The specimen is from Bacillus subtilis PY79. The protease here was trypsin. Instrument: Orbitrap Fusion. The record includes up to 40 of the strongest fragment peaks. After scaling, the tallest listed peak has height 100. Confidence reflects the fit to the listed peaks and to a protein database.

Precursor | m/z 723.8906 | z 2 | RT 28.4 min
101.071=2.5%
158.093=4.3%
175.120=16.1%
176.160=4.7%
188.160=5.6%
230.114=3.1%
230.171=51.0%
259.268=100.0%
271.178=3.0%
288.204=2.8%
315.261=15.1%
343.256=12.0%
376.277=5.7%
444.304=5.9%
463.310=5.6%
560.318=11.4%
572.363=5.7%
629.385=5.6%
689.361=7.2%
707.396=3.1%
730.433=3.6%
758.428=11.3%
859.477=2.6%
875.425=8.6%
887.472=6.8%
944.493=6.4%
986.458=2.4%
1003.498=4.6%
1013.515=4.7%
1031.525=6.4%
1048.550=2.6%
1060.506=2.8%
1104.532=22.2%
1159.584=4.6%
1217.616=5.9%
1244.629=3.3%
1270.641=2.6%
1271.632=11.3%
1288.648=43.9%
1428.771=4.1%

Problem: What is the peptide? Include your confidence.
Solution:
* [TMT6plex]-ITQGEEGSQIR, near certain

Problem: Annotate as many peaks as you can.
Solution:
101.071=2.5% imm. Q
158.093=4.3% y1-NH3
175.120=16.1% y1
176.160=4.7% unknown
188.160=5.6% unknown
230.114=3.1% unknown
230.171=51.0% whole tag
259.268=100.0% unknown
271.178=3.0% y2-NH3
288.204=2.8% y2
315.261=15.1% a1
343.256=12.0% b1
376.277=5.7% unknown
444.304=5.9% b2
463.310=5.6% unknown
560.318=11.4% y5
572.363=5.7% b3
629.385=5.6% b4
689.361=7.2% y6
707.396=3.1% unknown
730.433=3.6% a5
758.428=11.3% b5
859.477=2.6% a6
875.425=8.6% y8
887.472=6.8% b6
944.493=6.4% b7
986.458=2.4% y9-NH3
1003.498=4.6% unknown
1013.515=4.7% b8-H2O
1031.525=6.4% b8
1048.550=2.6% unknown
1060.506=2.8% unknown
1104.532=22.2% y10
1159.584=4.6% b9
1217.616=5.9% unknown
1244.629=3.3% unknown
1270.641=2.6% unknown
1271.632=11.3% unknown
1288.648=43.9% unknown
1428.771=4.1% unknown

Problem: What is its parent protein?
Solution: DEAD-box ATP-dependent RNA helicase CshB (cshB, P54475), residues 95 to 105.

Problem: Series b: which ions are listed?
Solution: b1, b2, b3, b4, b5, b6, b7, b8 and b9.